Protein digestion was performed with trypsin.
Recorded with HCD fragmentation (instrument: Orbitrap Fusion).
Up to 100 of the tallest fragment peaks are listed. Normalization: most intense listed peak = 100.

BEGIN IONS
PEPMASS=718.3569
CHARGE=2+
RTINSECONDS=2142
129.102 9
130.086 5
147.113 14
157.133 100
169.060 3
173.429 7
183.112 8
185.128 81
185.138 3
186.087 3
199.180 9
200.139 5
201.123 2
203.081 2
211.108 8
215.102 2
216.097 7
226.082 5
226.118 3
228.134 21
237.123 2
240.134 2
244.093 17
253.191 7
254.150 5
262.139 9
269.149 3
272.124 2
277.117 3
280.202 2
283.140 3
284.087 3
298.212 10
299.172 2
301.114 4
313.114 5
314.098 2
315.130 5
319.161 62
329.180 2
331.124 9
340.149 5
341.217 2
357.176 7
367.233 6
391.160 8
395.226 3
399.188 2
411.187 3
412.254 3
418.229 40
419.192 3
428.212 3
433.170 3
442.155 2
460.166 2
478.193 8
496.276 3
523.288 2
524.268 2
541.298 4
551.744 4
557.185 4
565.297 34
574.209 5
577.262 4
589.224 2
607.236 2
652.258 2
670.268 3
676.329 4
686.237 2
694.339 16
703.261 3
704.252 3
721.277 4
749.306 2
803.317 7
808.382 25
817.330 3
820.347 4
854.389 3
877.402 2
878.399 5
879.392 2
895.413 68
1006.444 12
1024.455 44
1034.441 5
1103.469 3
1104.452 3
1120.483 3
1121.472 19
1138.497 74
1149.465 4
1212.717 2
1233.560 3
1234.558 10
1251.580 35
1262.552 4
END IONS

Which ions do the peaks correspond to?
147.113 y1 +K, 262.139 y2 +D, 319.161 y3 +G, 418.229 y4 +V, 565.297 y5 +F, 694.339 y6 +E, 808.382 y7 +N, 895.413 y8 +S, 1024.455 y9 +E, 1138.497 y10 +N, 1251.580 y11 +L, 185.128 b2 +AL, 298.212 b3 +L, 412.254 b4 +N, 541.298 b5 +E, 129.102 y1-H2O, 130.086 y1-NH3, 676.329 y6-H2O, 877.402 y8-H2O, 1006.444 y9-H2O, 1120.483 y10-H2O, 1121.472 y10-NH3, 1234.558 y11-NH3, 280.202 b3-H2O, 395.226 b4-NH3, 523.288 b5-H2O, 524.268 b5-NH3, 854.389 b8-NH3, 157.133 a2, 200.139 int LN-CO, 216.097 int NE-CO, 226.082 int NE-H2O, 228.134 int LN, 244.093 int NE, 272.124 int VGD, 277.117 int EF, 313.114 int NES-H2O, 331.124 int NES, 341.217 int LLN, 357.176 int LNE, 391.160 int NEF, 419.192 int FVGD, 460.166 int ESNE, 478.193 int SNEF

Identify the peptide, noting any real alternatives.
1. ALLNESNEFVGDK	99%

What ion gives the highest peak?
m/z 157.133 is due to a2, that is, the first 2 residues (AL), charge 1+, minus CO.

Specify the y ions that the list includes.
y1, y2, y3, y4, y5, y6, y7, y8, y9, y10 and y11.